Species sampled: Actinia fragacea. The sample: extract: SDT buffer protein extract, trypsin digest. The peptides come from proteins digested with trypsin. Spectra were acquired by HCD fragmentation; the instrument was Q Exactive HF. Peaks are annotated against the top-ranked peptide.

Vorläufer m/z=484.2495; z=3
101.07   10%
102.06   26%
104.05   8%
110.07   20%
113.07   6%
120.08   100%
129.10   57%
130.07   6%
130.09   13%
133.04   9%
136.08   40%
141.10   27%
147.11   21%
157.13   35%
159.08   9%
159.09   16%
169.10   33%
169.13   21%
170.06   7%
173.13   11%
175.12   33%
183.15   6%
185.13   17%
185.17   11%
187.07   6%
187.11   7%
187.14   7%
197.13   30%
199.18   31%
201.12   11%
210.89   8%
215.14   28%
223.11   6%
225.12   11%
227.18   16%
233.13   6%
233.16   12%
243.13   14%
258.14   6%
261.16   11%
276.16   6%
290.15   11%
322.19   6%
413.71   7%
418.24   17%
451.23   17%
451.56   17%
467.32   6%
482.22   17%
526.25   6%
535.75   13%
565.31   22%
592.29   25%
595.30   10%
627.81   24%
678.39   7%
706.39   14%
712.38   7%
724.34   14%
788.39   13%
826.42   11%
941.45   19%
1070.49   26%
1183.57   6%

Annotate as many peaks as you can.
E immonium 102.06, F immonium 120.08, a2 169.13, y1 175.12, b2 197.13, y2 290.15, y6++ 413.71, y3 418.24, y11+++ 451.23, y11+++ isotope 451.56, internal PAIED 526.25, y8++ 535.75, y4 565.31, y9++ 592.29, y10++ 627.81, y5 712.38, y6 826.42, y7 941.45, y8 1070.49, y9 1183.57

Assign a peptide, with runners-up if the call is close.
  VPAIEDNFFKDR (99%)